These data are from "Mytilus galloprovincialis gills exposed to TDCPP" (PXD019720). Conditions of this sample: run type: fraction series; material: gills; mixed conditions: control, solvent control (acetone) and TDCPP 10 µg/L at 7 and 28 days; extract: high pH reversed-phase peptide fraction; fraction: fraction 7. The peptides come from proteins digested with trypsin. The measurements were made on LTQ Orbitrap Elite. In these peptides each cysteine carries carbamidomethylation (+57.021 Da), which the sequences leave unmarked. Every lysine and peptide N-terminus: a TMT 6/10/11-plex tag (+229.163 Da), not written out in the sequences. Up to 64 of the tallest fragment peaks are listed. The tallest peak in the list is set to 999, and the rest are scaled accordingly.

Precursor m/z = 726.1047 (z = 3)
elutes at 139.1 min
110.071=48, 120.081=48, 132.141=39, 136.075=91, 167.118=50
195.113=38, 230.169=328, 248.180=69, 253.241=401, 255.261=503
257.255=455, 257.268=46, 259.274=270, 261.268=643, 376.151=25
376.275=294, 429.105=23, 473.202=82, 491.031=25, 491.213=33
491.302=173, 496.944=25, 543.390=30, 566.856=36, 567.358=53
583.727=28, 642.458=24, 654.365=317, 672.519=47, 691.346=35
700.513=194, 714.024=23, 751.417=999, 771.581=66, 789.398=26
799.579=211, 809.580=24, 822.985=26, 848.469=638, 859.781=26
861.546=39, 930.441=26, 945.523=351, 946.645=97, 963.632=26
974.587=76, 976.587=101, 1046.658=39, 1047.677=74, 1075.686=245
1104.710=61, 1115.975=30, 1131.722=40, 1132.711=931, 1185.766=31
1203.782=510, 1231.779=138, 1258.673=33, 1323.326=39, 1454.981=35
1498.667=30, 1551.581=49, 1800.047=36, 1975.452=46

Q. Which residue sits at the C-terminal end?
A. That is lysine (K).

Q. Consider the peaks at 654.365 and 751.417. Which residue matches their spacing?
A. The spacing of 97.052 matches proline (P), whose residue mass is 97.053.

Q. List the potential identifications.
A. LKVFEGVPPPYDK (very high, 99%)

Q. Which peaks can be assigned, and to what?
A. 751.417 -> y4+, 1132.711 -> b6+, 848.469 -> y5+, 1203.782 -> a7+, 945.523 -> y6+, 230.169 -> cleaved tag, 654.365 -> y3+, 376.275 -> y1+, 1075.686 -> b5+, 799.579 -> b3+, 700.513 -> b2+, 491.302 -> y2+, 1231.779 -> b7+, 946.645 -> b4+, 136.075 -> imm. Y, 473.202 -> internal-PPYD, 771.581 -> a3+, 1104.710 -> a6+, 167.118 -> internal-PP-CO, 120.081 -> imm. F, 672.519 -> a2+, 195.113 -> internal-PP, 566.856 -> b6++, 376.151 -> internal-PYD

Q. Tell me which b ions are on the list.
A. b2, b3, b4, b5, b6 and b7.

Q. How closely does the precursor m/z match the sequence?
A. +0.5 ppm, based on a calculated m/z of 726.1043.

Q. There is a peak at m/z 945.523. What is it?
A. mz=945.523; ion=y6+; description=the last 6 residues (PPPYDK), charge 1+